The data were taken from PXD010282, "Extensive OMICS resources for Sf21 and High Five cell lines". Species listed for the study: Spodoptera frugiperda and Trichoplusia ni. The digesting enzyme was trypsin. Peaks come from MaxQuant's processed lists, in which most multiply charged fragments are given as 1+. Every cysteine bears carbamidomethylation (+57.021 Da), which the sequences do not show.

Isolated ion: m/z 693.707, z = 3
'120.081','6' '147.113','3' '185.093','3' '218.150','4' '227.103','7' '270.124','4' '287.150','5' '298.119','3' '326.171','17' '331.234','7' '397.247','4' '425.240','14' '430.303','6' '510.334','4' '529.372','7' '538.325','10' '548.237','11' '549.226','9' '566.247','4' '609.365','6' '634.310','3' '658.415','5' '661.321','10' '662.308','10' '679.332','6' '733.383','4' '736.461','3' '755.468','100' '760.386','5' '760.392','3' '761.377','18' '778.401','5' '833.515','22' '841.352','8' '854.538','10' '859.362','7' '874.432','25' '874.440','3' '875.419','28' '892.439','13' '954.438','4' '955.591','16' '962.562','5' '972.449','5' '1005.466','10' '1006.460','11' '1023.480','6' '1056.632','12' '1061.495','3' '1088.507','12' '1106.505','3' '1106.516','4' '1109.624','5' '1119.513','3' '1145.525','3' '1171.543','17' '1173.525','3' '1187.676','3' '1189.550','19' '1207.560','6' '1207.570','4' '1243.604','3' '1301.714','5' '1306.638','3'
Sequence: QWGGHLVNMTTVPEVVLAK, 0.99
What each peak is: 755.468 [y7], 875.419 [b8-NH3], 874.432 [b8-H2O], 761.377 [b7-NH3], 326.171 [int(VPE)], 955.591 [y9], 425.240 [int(VPEV)], 892.439 [b8], 1056.632 [y10], 548.237 [b5-H2O], 1006.460 [b9-NH3], 662.308 [b6-NH3], 854.538 [y8], 661.321 [b6-H2O], 1005.466 [b9-H2O], 538.325 [int(PEVVL)], 549.226 [b5-NH3], 227.103 [int(PE)], 331.234 [y3], 529.372 [y5], 430.303 [y4], 609.365 [int(PEVVLA)], 1023.480 [b9], 679.332 [b6], 1301.714 [y12], 287.150 [a2], 658.415 [y6], 760.386 [b7-H2O], 778.401 [b7], 1207.570 [b11-H2O], 1106.516 [b10-H2O], 218.150 [y2], 566.247 [b5], 147.113 [y1], 1306.638 [b12-H2O], 298.119 [b2-NH3], 1187.676 [y11]